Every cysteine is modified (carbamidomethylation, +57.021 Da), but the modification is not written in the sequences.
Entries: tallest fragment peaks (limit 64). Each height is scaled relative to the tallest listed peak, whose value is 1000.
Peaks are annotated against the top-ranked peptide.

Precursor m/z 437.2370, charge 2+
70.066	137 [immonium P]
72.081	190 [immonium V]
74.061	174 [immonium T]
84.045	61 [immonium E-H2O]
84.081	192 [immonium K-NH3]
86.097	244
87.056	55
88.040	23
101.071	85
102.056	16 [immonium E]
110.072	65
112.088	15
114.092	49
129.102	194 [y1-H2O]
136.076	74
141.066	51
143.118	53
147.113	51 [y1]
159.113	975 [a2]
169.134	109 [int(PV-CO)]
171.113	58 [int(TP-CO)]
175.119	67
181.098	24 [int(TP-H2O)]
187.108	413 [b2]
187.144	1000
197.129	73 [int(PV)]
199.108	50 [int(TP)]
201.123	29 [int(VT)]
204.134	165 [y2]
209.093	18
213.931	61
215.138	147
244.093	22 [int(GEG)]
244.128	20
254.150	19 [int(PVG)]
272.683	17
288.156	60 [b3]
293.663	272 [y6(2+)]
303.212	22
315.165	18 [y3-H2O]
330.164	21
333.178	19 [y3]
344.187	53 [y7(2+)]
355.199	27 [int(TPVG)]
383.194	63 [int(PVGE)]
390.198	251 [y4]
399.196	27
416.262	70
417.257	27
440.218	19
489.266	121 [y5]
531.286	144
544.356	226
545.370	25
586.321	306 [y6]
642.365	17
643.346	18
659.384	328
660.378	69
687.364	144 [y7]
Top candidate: SVTPVGEGK, near certain, 99%
PTMs: none; Cleavages seen: 7 of 8; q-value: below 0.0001; Precursor neutral mass: 872.459 Da; Residues whose order the peaks leave open: S1-V2

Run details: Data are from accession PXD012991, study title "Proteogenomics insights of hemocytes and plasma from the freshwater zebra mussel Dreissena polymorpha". Species sampled: Dreissena polymorpha. Digestion: trypsin. Recorded on Q Exactive.